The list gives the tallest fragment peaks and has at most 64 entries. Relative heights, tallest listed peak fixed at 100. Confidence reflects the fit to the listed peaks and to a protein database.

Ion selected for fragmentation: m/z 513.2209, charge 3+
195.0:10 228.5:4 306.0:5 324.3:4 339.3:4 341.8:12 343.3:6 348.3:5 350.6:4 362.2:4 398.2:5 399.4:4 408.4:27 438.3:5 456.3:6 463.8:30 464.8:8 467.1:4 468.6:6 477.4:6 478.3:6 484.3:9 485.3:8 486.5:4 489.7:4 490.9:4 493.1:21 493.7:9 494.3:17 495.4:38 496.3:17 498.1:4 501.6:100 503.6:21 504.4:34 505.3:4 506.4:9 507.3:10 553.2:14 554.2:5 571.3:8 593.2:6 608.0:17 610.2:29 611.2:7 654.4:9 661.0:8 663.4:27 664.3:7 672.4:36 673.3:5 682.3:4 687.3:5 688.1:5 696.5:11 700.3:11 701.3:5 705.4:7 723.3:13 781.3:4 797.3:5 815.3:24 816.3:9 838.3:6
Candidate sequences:
1. GHENDGLDEDHTAK (confidence 0.99)
Mods: none | Elemental formula: C61H92N20O27 | Calculated mass: 1536.6441 Da | Precursor error: -2.1 ppm | Intensity explained: 43% | Bond coverage: 9 of 13 | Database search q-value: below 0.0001 | Source protein: Uncharacterized protein (CGI_10027089, K1QJG6) | Organism: Magallana gigas | Measured neutral mass: 1536.641 Da | Order not fixed by the main ion series: N4-D5, G6-L7, D10-T12
Fragment ions: 571.3 (y5) | 700.3 (y6) | 815.3 (y7) | 408.4 (y7^2) | 493.1 (y9^2) | 608.0 (y11^2) | 672.4 (y12^2) | 494.3 (y13^3) | 195.0 (b2) | 553.2 (b5) | 723.3 (b7) | 362.2 (b7^2) | 838.3 (b8) | 661.0 (b12^2) | 696.5 (b13^2) | 682.3 (y6-18) | 797.3 (y7-18) | 663.4 (y12-18^2) | 484.3 (b9^2 or y9-18^2) | 610.2 (b6 or b11^2) | 507.3 (prec-18^3) | 701.3 (y6 iso1) | 816.3 (y7 iso1)

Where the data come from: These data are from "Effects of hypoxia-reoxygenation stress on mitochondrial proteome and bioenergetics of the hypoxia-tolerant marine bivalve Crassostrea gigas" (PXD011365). Sample origin: Magallana gigas. Conditions of this sample: material: gill mitochondria; extract: phosphoprotein-enriched mitochondrial proteins. Digestion was done with trypsin. Fragment tolerance: 0.5 m/z.